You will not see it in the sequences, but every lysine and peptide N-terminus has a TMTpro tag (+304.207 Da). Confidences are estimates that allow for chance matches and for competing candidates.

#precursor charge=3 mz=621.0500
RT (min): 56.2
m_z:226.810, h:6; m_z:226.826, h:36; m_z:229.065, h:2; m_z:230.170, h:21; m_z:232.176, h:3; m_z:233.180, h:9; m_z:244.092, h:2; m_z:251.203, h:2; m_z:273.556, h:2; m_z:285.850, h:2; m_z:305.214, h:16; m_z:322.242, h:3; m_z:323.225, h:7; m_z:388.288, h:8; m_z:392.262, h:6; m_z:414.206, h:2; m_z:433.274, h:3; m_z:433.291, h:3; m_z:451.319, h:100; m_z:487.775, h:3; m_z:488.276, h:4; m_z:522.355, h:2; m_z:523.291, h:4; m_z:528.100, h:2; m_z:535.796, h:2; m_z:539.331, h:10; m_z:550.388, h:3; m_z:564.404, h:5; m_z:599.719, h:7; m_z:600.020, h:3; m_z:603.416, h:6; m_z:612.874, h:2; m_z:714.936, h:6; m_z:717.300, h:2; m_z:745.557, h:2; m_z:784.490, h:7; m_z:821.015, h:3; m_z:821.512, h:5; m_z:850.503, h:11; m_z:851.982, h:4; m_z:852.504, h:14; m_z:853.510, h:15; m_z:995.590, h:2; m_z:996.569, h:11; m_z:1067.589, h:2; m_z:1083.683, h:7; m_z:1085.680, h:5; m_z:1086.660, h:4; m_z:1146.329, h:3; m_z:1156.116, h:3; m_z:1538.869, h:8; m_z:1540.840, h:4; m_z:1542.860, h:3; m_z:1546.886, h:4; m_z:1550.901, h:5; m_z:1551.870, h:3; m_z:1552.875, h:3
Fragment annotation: 451.32 = y1 +K; 550.39 = y2 +V; 784.49 = y4 +FS; 996.57 = y6 +PD; 714.94 = y7(2+) +K; 433.27 = b1 +Q; 433.29 = b2(2+) +K; 539.33 = b4(2+) +PD; 305.21 = whole tag
Peptide matches:
1) QKPDFSVK [very high]
Monoisotopic mass: 1860.1291 Da; Neutral mass: 1860.128 Da; Residues the ladder does not order: P3-D4, F5-S6

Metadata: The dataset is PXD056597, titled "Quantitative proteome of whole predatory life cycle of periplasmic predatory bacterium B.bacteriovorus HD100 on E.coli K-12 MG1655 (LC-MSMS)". Origin (species): Bdellovibrio bacteriovorus HD100. The sample: strain: HD100 and K-12 MG1655; material: cell pellet; genotype: wild type; medium: Ca/HEPES buffer. enzyme=trypsin. The data come from Orbitrap Fusion Lumos.